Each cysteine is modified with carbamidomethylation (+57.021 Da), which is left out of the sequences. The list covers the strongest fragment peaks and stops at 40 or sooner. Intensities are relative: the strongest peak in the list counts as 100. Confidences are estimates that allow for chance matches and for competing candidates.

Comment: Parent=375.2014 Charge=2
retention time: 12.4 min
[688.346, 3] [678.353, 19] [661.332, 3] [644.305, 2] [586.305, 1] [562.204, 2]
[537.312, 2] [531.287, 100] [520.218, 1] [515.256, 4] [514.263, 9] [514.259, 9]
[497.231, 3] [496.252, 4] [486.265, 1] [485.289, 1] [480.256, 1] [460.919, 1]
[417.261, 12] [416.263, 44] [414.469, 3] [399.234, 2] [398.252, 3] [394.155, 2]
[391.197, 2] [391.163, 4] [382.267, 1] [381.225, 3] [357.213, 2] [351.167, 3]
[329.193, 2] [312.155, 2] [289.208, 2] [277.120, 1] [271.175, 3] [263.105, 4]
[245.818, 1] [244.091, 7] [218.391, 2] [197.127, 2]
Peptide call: FADGALR (confidence 75%); or AFDGALR (confidence 15%)
Neutral mass: 748.388 Da
Annotated peaks (top candidate): [(244.091, "int. ADG"), (271.175, "y2-17"), (391.163, "b4"), (398.252, "y4-18"), (399.234, "y4-17"), (416.263, "y4"), (514.263, "y5-17"), (531.287, "y5")]

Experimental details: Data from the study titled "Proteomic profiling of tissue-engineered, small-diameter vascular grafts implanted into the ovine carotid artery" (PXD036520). This sample is of Ovis aries origin. enzyme=trypsin. Spectra were acquired on timsTOF Pro.